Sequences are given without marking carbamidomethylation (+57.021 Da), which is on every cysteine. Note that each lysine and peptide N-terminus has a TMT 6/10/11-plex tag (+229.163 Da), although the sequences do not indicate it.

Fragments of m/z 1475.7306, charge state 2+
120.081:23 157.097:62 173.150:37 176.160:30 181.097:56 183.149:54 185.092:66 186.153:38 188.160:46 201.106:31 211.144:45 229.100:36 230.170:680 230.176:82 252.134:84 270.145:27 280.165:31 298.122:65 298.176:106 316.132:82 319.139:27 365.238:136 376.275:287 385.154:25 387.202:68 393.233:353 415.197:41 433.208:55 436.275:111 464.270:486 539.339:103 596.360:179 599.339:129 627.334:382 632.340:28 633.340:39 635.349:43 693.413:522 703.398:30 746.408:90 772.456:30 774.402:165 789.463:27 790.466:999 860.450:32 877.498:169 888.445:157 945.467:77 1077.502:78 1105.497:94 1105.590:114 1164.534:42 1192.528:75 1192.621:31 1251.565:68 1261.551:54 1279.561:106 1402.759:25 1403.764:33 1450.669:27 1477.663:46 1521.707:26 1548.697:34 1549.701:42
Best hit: YAYFNGCSSPTAPLSPMSPPGYK 0.99
Share of listed intensity explained: 91%
Bond coverage: 19 of 22
Taxon: Mus musculus
Neutral mass: 2949.447 Da
Residues the ladder does not order: P10-T11, P13-L14, P16-M17
Fragment annotation: imm(F) at 120.081 | internal-SP-28 at 157.097 | internal-PL-28 at 183.149 | internal-SP at 185.092 | internal-PM-28 at 201.106 | internal-PL at 211.144 | internal-PM at 229.100 | cleaved tag at 230.170 | internal-PPG at 252.134 | internal-PTA at 270.145 | internal-PLS-18 at 280.165 | internal-SPM-18 at 298.122 | internal-PLS at 298.176 | internal-SPM at 316.132 | internal-FNG at 319.139 | a1 at 365.238 | y1 at 376.275 | b1 at 393.233 | internal-PPGY at 415.197 | a2 at 436.275 | b2 at 464.270 | y2 at 539.339 | y3 at 596.360 | a3 at 599.339 | b3 at 627.334 | y4 at 693.413 | a4 at 746.408 | b4 at 774.402 | y5 at 790.466 | a5 at 860.450 | y6 at 877.498 | b5 at 888.445 | b6 at 945.467 | a7 at 1077.502 | b7 at 1105.497 | y8 at 1105.590 | a8 at 1164.534 | b8 at 1192.528 | y9 at 1192.621 | a9 at 1251.565 | b9-18 at 1261.551 | b9 at 1279.561 | y11 at 1402.759 | y11 M+1 at 1403.764 | b11 at 1477.663 | b12 at 1548.697 | b12 M+1 at 1549.701

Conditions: The biological material was derived from Mus musculus. The sample: run type: fraction series; material: hippocampus; time: 12 months of age; extract: RIPA-insoluble fraction (8 M urea, 2% SDS); tmt mix: wild type and N40K transgenic; fraction: 28. The peptides come from proteins digested with trypsin. These are HCD spectra acquired on Q Exactive HF.